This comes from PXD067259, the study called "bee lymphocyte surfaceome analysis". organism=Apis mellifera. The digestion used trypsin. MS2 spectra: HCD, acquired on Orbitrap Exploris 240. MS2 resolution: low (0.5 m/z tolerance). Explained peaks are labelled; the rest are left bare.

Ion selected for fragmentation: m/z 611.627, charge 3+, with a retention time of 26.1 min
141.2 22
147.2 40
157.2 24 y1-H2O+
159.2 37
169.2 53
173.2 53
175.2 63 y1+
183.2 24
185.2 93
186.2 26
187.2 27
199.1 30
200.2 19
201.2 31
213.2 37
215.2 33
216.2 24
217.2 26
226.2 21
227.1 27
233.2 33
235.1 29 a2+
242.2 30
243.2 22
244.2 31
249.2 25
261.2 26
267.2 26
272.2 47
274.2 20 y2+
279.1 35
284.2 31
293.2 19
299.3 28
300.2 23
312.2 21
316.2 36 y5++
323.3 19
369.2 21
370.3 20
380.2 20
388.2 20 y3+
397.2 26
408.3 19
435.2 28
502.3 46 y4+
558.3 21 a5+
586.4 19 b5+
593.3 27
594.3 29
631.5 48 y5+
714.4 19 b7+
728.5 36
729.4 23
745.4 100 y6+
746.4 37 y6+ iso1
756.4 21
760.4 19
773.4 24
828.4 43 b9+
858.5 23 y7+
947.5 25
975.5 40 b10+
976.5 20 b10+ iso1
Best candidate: FDSVHGAGGFLNENNVR (confidence 0.98)
Modifications: none
Chemical formula: C79H117N25O26
Monoisotopic mass: 1831.8602 Da
Matched intensity: 31%
Backbone bonds with an ion: 10 of 16
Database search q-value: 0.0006